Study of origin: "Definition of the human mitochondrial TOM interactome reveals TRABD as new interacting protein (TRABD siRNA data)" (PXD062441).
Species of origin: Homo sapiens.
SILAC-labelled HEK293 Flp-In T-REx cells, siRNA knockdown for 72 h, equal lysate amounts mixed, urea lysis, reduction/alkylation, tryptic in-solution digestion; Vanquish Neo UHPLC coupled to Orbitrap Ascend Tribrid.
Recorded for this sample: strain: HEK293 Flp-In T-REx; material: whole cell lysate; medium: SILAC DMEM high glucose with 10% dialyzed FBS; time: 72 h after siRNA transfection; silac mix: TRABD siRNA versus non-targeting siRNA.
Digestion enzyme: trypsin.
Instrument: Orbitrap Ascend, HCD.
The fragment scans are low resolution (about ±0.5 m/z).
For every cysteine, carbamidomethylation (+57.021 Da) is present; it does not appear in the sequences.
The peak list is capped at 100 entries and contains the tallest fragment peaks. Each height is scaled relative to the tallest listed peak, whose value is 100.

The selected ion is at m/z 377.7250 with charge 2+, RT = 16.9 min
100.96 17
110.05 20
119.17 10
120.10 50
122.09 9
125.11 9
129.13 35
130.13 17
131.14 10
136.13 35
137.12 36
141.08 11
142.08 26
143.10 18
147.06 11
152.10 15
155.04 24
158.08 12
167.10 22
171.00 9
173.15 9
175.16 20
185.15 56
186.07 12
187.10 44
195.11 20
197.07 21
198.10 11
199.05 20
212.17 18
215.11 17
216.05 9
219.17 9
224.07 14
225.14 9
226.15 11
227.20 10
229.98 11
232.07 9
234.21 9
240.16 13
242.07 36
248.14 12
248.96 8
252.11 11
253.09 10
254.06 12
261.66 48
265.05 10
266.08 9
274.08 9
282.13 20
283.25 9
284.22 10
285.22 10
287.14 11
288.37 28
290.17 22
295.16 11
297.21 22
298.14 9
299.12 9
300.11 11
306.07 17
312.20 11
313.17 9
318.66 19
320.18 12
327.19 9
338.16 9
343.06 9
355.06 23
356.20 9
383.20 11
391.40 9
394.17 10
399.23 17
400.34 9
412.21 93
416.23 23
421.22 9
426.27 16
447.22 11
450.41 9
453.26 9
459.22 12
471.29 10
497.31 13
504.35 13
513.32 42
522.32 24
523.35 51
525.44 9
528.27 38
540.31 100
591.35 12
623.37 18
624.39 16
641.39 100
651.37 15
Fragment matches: y1+ +R(+10.01) = 185.15, y2+ +G = 242.07, y4+ +GI = 412.21, y5+ +Q = 540.31, y6+ +T = 641.39, b2+ +LT = 215.11, b5+ +QGI = 513.32, y1-H2O+ = 167.10, b4-NH3+ = 383.20, a2+ = 187.10
Peptide call: LTQGIGR(+10.01)
Probability correct: 99%
Other candidates: none close
Molecular formula: C25[13C]6H57N7[15N]4O10
Calculated monoisotopic mass: 753.4373 Da
Explained intensity: 27%
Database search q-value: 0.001
Organism: Homo sapiens
Observed mass: 753.435 Da